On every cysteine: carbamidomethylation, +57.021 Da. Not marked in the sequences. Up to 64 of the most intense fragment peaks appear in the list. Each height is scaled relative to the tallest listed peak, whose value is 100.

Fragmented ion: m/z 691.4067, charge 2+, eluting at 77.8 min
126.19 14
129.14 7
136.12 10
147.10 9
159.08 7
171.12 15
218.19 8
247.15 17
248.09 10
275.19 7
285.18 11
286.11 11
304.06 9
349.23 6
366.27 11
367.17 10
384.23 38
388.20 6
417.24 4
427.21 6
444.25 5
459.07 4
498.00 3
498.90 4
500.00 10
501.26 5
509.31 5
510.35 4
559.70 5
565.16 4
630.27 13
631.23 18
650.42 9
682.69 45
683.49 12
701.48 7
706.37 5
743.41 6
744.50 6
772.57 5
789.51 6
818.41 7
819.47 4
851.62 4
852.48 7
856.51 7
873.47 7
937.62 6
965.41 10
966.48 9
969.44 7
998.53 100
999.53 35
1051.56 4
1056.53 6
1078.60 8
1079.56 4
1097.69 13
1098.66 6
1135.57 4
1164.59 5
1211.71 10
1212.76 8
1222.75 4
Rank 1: (ac)-KNVPEASLIGLAK [likely, 80%]; or K(ac)NVPEASLIGLAK [unlikely, 10%]
Protein: Apolipoprotein Bb, tandem duplicate 1 isoform X1 (apobb.1, A0A8M2B7H0) | Protein positions: 1062-1074 | Protein's organism: Danio rerio | Observed mass: 1380.799 Da
Ion assignments for the leading candidate:
y1-H2O 129.14
y1 147.10
b1 171.12
y2 218.19
b2 285.18
b3-H2O 366.27
b3 384.23
y4 388.20
y10(2+) 500.00
y5 501.26
prec-H2O(2+) 682.69
y7 701.48
y8 772.57
y10 998.53
y10 isotope 999.53
b10 1051.56
y11 1097.69
y11 isotope 1098.66
b11 1164.59
y12 1211.71
y12 isotope 1212.76

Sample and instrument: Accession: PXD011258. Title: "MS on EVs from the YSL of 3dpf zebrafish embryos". Sample from Danio rerio. Sample details: material: extracellular vesicles. Digested with trypsin. Acquired on LTQ Orbitrap with HCD. The fragment scans are low resolution (about ±0.5 m/z).